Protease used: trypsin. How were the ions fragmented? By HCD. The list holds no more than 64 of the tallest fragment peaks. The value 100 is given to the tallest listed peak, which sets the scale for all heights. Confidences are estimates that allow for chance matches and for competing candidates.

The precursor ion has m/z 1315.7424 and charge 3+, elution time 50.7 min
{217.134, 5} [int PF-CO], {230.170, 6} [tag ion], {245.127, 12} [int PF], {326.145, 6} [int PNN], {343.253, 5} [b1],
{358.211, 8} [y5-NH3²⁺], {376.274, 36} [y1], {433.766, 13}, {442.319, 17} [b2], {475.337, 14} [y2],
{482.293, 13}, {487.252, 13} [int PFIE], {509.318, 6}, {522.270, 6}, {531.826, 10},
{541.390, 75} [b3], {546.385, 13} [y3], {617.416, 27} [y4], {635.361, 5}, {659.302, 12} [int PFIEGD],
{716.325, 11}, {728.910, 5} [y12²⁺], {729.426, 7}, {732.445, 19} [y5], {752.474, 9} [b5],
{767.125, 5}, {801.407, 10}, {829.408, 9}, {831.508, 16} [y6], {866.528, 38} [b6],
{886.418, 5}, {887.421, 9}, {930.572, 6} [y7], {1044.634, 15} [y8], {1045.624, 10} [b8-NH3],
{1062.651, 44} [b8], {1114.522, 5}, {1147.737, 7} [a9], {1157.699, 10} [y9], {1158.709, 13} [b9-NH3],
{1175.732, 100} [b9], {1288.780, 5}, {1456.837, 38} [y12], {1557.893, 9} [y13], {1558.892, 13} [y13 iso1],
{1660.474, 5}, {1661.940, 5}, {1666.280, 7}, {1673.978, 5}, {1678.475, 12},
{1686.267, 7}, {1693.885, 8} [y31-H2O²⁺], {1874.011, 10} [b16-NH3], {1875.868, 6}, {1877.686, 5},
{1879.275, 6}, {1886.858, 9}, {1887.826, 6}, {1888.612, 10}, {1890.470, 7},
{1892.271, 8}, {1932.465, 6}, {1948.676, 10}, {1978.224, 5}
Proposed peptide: (+229.16)-LVVPNNPVIPFIEGDGIGIDVTPAMINVVDAAVK(+229.16) [high]
Mods: a TMT 6/10/11-plex tag on the N-terminus and a TMT 6/10/11-plex tag on K34
Calculated monoisotopic mass: 3944.2102 Da
Precursor mass error: -1.2 ppm
Share of listed intensity explained: 72%
Backbone bonds with an ion: 18 of 33
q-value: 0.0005
Measured neutral mass: 3944.205 Da